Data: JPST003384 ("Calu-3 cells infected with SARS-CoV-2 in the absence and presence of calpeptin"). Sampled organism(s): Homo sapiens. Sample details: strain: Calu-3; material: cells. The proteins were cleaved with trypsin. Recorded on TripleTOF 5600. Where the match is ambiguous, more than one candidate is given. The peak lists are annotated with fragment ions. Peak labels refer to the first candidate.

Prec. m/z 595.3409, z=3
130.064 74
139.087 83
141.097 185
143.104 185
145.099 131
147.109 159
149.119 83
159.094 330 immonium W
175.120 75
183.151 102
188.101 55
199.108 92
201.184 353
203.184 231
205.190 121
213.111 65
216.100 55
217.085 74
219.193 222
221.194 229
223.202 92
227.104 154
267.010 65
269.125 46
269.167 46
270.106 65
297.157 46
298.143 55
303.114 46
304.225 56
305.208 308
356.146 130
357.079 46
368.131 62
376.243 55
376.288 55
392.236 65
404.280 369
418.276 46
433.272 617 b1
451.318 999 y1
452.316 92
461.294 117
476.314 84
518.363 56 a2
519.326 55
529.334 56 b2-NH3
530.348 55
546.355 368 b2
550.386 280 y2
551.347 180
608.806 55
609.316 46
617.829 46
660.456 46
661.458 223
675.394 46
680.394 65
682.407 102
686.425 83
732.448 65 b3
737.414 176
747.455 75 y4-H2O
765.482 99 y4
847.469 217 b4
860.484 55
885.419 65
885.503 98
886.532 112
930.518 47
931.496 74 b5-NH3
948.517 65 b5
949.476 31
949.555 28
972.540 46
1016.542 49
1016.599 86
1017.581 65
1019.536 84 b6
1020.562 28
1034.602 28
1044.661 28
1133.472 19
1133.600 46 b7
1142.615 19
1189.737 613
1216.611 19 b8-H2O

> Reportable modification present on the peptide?
Yes, as follows: an iTRAQ 8-plex tag on the N-terminus and an iTRAQ 8-plex tag on K10.

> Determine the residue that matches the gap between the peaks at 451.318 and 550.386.
The observed gap, 99.068, agrees with the residue mass of valine (V), 99.068.

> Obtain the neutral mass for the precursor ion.
1783.001 Da, i.e. (m/z − 1.00728) × 3.

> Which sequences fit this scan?
[iTRAQ8plex]-QLWDTANTVK[iTRAQ8plex]
Conf.: 99%

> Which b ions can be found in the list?
b1, b2, b3, b4, b5, b6 and b7.